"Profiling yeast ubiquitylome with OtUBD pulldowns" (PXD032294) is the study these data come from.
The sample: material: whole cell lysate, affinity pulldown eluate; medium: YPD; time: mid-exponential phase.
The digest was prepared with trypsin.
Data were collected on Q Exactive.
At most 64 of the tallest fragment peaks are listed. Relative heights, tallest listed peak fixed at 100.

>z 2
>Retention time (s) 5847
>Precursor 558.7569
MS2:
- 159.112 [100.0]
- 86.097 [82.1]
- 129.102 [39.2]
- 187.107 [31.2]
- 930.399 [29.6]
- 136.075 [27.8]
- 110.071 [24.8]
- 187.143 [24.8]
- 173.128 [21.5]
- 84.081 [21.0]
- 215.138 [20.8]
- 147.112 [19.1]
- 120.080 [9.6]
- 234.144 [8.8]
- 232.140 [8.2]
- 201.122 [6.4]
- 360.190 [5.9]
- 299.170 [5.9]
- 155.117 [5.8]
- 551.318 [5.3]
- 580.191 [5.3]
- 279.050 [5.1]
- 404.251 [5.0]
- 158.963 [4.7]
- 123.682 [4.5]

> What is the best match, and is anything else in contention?
SVC[Methylthio]ETFAVSK
Posterior probability: 99%
Runners-up: none found

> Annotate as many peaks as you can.
mz,ion
84.081,immonium K-17
120.080,immonium F
129.102,y1-18
147.112,y1
159.112,a2
187.107,b2
234.144,y2
404.251,y4
551.318,y5
930.399,y8

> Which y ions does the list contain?
y1, y2, y4, y5 and y8.

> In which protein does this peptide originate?
Elongator complex protein 3 (ELP3, Q02908), residues 275 to 284.

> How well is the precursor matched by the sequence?
Calculated m/z 558.7568 implies an error of +0.1 ppm.

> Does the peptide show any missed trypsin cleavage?
No.